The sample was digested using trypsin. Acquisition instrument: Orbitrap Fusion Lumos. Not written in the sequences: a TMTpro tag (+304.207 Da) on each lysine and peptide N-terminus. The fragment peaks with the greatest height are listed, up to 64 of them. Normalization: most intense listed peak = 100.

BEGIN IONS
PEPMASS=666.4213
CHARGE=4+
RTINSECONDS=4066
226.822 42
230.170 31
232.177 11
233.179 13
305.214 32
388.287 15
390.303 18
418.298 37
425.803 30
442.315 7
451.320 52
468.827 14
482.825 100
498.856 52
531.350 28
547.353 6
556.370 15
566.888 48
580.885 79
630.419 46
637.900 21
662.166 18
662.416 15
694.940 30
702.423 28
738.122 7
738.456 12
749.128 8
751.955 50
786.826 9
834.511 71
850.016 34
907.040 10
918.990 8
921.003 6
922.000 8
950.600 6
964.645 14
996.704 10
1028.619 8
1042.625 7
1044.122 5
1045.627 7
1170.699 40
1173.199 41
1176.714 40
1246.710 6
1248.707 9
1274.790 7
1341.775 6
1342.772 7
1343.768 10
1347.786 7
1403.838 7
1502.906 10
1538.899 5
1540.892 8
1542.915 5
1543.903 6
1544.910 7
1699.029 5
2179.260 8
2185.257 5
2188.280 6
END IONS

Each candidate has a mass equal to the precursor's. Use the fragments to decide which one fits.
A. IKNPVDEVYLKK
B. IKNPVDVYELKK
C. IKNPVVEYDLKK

It is C, IKNPVVEYDLKK.

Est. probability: 99%
Peak identities: 305.214 (intact tag) | 390.303 (a1) | 418.298 (b1) | 425.803 (b2^2+) | 442.315 (y2^2+) | 451.320 (y1) | 482.825 (b3^2+) | 498.856 (y3^2+) | 531.350 (b4^2+) | 547.353 (int KN) | 556.370 (y4^2+) | 580.885 (b5^2+) | 630.419 (b6^2+) | 637.900 (y5^2+) | 662.166 (parent-NH3^4+) | 662.416 (parent-NH3^4+ isotope) | 694.940 (b7^2+) | 702.423 (y6^2+) | 738.122 (b11^3+) | 738.456 (b11^3+ isotope) | 749.128 (y11^3+) | 751.955 (y7^2+) | 850.016 (y9^2+) | 907.040 (y10^2+) | 964.645 (b3) | 996.704 (y3) | 1274.790 (y5) | 1403.838 (y6) | 1502.906 (y7) | 1699.029 (y9)